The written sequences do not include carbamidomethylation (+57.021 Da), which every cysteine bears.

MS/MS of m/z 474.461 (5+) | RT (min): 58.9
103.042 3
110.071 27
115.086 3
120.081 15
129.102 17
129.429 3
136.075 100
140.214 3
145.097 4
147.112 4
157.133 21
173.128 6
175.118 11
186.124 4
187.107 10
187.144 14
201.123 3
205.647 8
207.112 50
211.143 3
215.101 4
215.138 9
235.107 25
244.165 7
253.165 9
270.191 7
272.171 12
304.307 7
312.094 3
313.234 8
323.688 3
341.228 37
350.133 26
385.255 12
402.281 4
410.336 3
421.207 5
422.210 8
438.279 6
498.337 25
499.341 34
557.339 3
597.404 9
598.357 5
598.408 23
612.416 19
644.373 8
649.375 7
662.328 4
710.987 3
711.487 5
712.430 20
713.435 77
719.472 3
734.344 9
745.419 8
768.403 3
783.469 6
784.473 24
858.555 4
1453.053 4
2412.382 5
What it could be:
* LRAPPNATLEHFYLTSGKQPK, 90%
Elemental formula: C108H170N30O30
Calculated monoisotopic mass: 2367.2699 Da
Intensity explained: 33%
Bonds covered: 9 of 20
Order not shown by the fragments: L1-R2, P5-N6, A7-L14, G17-Q19
Matched peaks: 110.071 imm H; 120.081 imm F; 129.102 y(1)-H2O; 136.075 imm Y; 147.112 y(1); 244.165 y(2); 253.165 b(2)-NH3; 270.191 b(2); 313.234 a(3); 341.228 b(3); 438.279 b(4); 557.339 y(5); 644.373 y(6); 649.375 b(6); 745.419 y(7)
Likely co-fragmented peptide: YADVIIPR [z=2] - 175.118 y(1); 235.107 b(2); 272.171 y(2); 350.133 b(3); 385.255 y(3); 498.337 y(4); 597.404 y(5); 712.430 y(6); 783.469 y(7)

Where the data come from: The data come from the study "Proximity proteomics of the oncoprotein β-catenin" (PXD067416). Sample origin: Homo sapiens. Conditions of this sample: strain: HEK293T; material: cells, streptavidin pull-down of biotinylated proteins; treatment: biotin; dose: 500 µM biotin; time: 3 h biotin labelling; medium: DMEM with 10% fetal bovine serum. The peptides result from digestion with trypsin. The mass spectrometer used was LTQ Orbitrap Velos, with HCD as the fragmentation method.